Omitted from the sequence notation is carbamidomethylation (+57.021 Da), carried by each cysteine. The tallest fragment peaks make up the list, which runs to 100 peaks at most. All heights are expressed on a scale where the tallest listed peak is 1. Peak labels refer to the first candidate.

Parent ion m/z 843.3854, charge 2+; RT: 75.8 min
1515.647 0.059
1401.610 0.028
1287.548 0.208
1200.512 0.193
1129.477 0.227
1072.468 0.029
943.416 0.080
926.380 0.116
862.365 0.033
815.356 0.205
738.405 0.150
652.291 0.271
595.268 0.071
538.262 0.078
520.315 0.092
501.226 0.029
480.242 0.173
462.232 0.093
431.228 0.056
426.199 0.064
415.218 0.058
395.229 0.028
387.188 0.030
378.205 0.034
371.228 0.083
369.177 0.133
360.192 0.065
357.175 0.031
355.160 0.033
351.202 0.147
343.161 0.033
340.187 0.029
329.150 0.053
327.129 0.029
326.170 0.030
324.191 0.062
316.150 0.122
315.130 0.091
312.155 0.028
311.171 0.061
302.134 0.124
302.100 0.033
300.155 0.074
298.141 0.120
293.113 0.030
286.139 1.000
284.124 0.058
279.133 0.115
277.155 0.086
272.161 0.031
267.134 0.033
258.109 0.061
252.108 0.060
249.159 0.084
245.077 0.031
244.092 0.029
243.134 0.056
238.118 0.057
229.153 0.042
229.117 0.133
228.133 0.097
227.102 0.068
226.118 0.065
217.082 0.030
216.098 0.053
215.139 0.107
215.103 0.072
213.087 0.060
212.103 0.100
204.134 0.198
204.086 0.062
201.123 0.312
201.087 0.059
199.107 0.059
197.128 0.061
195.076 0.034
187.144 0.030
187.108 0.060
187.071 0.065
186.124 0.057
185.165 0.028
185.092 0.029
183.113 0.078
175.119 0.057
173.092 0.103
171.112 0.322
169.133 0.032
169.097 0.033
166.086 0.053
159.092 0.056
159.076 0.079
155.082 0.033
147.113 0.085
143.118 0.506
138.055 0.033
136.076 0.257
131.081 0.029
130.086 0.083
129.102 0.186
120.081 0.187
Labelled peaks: 147.113 y1 +K, 204.134 y2 +G, 351.202 y3 +F, 480.242 y4 +E, 595.268 y5 +D, 652.291 y6 +G, 815.356 y7 +Y, 943.416 y8 +Q, 1072.468 y9 +E, 1129.477 y10 +G, 1200.512 y11 +A, 1287.548 y12 +S, 1515.647 y14 +DL, 171.112 b2 +AV, 286.139 b3 +D, 129.102 y1-H2O, 130.086 y1-NH3, 186.124 y2-H2O, 187.108 y2-NH3, 462.232 y4-H2O, 926.380 y8-NH3, 143.118 a2, 131.081 int. SA-CO, 159.076 int. SA, 183.113 int. LS-H2O, 187.071 int. GE, 201.123 int. LS, 215.103 int. VD, 216.098 int. SAG, 217.082 int. DE-CO, 229.117 int. DL, 245.077 int. DE, 258.109 int. EQ, 272.161 int. LSA, 298.141 int. DLS-H2O, 302.100 int. GDE, 315.130 int. GEQ, 316.150 int. DLS, 387.188 int. DLSA, 415.218 int. VDLS, 120.081 Imm-F, 136.076 Imm-Y
First choice: AVDLSAGEQYGDEFGK
Conf.: 99%
Calculated mass: 1684.7580 Da; Error: -1.1 ppm; Backbone bonds with an ion: 14 of 15; Organism: Danio rerio; Stretches of unproven order: A1-V2

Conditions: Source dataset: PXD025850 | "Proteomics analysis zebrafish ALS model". Sampled organism(s): Danio rerio. Recorded for this sample: material: whole larvae; time: 6 days post fertilization. Digestion of the proteins employed trypsin. Source instrument: Q Exactive.